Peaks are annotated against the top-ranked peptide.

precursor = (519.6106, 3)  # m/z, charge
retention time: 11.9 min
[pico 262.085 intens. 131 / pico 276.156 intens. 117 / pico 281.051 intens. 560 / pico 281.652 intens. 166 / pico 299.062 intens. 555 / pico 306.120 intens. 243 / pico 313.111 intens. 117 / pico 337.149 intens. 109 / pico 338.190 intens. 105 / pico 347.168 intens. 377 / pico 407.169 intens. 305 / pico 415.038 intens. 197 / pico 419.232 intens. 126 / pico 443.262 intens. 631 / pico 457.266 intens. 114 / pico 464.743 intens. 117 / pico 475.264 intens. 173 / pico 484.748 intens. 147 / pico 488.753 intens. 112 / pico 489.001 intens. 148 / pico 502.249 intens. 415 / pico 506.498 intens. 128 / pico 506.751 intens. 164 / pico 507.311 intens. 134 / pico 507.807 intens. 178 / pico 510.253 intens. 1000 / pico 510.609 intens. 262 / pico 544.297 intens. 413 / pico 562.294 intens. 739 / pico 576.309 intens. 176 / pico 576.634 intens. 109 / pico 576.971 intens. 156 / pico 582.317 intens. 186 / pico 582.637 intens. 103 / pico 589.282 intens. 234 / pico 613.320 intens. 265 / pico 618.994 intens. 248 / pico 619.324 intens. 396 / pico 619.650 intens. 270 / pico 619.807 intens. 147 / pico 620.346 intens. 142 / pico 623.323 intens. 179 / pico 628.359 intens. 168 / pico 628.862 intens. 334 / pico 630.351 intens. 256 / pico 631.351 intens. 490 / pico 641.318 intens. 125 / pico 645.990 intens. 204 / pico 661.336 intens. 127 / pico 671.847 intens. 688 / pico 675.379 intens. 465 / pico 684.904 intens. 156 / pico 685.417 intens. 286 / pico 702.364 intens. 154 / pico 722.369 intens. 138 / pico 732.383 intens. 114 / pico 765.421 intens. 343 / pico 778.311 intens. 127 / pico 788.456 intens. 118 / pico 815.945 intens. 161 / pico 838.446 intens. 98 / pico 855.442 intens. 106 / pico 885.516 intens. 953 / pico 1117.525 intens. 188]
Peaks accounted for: 276.156 is y2, 502.249 is y4, 589.282 is y5, 702.364 is y6, 1117.525 is y10, 623.323 is y11++, 671.847 is y12++, 722.369 is y13++, 419.232 is b8-H2O++
Interpretation: ITPKGETQLSPEEK (0.90)
Molecular formula: C67H113N17O25 | Precursor mass error: +0.4 ppm | Explained intensity: 14% | Backbone bonds with an ion: 8 of 13 | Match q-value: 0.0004 | Precursor neutral mass: 1555.810 Da
Probably mixed in: SNQNTC(cam)LNQKPIISKGDR [z=4] - 347.168 is y3, 475.264 is y4, 562.294 is y5, 675.379 is y6, 788.456 is y7, 885.516 is y8

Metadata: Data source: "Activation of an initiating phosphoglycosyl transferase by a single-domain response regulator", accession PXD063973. Origin (species): Myxococcus xanthus DK 1622. Sample details: strain: DK1622 background; material: cells. Peptides were generated by digestion with trypsin. Instrument = Orbitrap Exploris 480; fragmentation = HCD.